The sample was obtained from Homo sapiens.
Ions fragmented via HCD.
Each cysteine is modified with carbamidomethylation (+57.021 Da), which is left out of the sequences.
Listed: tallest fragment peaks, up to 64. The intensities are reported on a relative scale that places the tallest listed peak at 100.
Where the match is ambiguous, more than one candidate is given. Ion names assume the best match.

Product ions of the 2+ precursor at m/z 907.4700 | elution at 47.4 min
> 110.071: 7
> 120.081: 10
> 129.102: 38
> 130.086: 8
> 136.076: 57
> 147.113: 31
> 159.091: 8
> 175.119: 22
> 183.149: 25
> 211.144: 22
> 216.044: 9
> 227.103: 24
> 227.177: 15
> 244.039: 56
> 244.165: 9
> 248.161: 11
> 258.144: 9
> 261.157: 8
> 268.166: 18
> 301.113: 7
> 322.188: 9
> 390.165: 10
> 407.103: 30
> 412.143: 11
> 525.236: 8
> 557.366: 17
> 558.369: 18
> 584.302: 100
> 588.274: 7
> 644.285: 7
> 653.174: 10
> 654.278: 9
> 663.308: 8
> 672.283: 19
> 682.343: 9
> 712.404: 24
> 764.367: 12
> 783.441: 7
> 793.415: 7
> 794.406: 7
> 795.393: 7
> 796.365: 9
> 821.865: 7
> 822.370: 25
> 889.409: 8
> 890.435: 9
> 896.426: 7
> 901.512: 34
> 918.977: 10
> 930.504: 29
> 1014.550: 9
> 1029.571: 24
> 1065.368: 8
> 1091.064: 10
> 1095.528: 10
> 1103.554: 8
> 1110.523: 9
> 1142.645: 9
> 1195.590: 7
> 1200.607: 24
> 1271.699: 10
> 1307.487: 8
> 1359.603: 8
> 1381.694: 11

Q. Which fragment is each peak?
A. 147.113 = y1 +K | 584.302 = y5 | 712.404 = y6 +K | 783.441 = y7 +A | 930.504 = y8 +F | 1029.571 = y9 +V | 1271.699 = y11 +EI | 672.283 = b6 | 129.102 = y1-H2O | 130.086 = y1-NH3 | 258.144 = y2-NH3 | 412.143 = b4-H2O | 525.236 = b5-H2O | 654.278 = b6-H2O | 644.285 = a6 | 301.113 = int GEN | 120.081 = immonium F

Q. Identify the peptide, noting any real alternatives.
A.
1) EGENIEIVFAKPPDQK	0.99

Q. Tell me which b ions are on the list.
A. b6.

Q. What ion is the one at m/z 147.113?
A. That's y1 at m/z 147.113, in other words the last residue (K), charge 1+.

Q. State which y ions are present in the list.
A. y1, y5, y6, y7, y8, y9 and y11.